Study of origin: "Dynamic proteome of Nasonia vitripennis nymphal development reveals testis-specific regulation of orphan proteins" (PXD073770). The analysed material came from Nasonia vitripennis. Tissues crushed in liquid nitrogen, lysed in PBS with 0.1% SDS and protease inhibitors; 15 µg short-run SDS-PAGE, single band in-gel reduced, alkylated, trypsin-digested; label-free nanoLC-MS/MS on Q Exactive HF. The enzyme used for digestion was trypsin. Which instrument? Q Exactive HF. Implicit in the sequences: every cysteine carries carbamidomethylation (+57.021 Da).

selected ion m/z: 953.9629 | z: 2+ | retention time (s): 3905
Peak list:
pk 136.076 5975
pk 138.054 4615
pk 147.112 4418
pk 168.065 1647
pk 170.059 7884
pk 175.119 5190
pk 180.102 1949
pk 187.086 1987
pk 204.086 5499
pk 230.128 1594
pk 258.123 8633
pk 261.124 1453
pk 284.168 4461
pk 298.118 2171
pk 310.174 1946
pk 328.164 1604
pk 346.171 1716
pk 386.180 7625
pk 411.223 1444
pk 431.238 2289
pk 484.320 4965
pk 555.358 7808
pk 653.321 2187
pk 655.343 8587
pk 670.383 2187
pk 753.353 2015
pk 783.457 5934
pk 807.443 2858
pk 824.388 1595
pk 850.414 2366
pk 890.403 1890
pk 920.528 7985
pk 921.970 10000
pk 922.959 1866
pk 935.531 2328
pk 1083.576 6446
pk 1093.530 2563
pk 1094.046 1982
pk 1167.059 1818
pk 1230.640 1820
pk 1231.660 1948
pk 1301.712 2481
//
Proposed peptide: IM(+15.99)ESEAFYHLDAPVIR
Probability: 0.90
Modifications: oxidation on M2; Calculated monoisotopic mass: 1905.9295 Da; Mass error: -9.6 ppm; Intensity explained: 39%; Bond coverage: 10 of 15; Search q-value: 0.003; From protein: Pyruvate dehydrogenase E1 component subunit beta (A0A7M7G6J2); Residues: 301-316; Organism: Nasonia vitripennis
Ions assigned: 921.97 (parent-CH4SO++), 920.53 (y8+), 555.36 (y5+), 1083.58 (y9+), 136.08 (immonium Y), 783.46 (y7+), 175.12 (y1+), 484.32 (y4+), 1301.71 (y11+), 670.38 (y6+), 1230.64 (y10+), 261.12 (b2+)